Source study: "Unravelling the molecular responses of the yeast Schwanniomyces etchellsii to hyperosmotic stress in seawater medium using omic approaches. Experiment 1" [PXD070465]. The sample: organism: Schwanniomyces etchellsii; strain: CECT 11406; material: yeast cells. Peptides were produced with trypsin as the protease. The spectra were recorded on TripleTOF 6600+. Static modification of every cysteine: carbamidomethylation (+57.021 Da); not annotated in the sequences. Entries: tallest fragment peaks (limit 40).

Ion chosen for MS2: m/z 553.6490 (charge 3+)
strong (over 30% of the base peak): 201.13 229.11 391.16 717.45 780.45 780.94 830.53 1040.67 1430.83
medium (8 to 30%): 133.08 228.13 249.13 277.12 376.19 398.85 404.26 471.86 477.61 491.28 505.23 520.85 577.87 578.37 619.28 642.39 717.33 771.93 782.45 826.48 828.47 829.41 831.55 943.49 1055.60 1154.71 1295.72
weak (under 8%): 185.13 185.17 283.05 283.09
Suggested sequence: VEFENPLILLSEKK
Chance of being right: 0.75
Other contenders: VEFENPLLLLSEKK, probability 0.20
Leucine and isoleucine cannot be told apart here.
Fragment matches under the best match: 404.26 (y3+), 491.28 (y4+), 717.45 (y6+), 830.53 (y7+), 1040.67 (y9+), 520.85 (y9++), 1154.71 (y10+), 642.39 (y11++), 1430.83 (y12+), 780.45 (y13++), 376.19 (b3+), 505.23 (b4+), 619.28 (b5+), 829.41 (b7+), 1055.60 (b9+), 771.93 (y13-NH3++), 201.13 (a2+), 249.13 (int. EF-CO), 277.12 (int. EF)